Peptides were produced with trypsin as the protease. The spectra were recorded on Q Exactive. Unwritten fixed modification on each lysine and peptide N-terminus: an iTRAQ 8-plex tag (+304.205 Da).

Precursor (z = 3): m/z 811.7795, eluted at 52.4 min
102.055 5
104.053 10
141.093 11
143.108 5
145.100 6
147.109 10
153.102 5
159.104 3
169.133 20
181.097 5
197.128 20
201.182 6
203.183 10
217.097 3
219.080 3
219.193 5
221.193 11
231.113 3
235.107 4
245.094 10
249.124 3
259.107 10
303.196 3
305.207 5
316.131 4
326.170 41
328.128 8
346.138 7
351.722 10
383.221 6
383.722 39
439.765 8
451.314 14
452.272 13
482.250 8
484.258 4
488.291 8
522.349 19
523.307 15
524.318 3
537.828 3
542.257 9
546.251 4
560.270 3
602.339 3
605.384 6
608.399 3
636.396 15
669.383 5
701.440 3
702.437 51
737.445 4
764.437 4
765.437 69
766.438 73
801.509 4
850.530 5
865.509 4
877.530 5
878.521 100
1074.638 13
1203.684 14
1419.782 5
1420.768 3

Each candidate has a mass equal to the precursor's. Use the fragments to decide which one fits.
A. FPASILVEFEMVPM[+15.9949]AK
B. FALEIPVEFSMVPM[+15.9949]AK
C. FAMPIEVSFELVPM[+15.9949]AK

Selected: B, FALEIPVEFSMVPM[+15.9949]AK.

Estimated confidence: confident, 99%
Fragment ions:
- b5, 878.521
- y4, 766.438
- b4, 765.437
- y4-CH4SO, 702.437
- int PVE, 326.170
- y4^2, 383.722
- int PV, 197.128
- int PV-CO, 169.133
- y2, 522.349
- b3, 636.396
- b2, 523.307
- y1, 451.314
- b8, 1203.684
- b7, 1074.638
- b1, 452.272
- int PM[+15.9949], 245.094
- imm. M, 104.053
- y4-CH4SO^2, 351.722
- y3-CH4SO, 605.384
- b10-H2O, 1419.782
- imm. E, 102.055
- y3, 669.383
- a5, 850.530
- a4, 737.445
- y5, 865.509
- int PM[+15.9949]A, 316.131
- int FS, 235.107
- y5-CH4SO, 801.509
- int PM[+15.9949]-CO, 217.097
- int MV, 231.113
- int PVEFS, 560.270
- int SM, 219.080
- a3, 608.399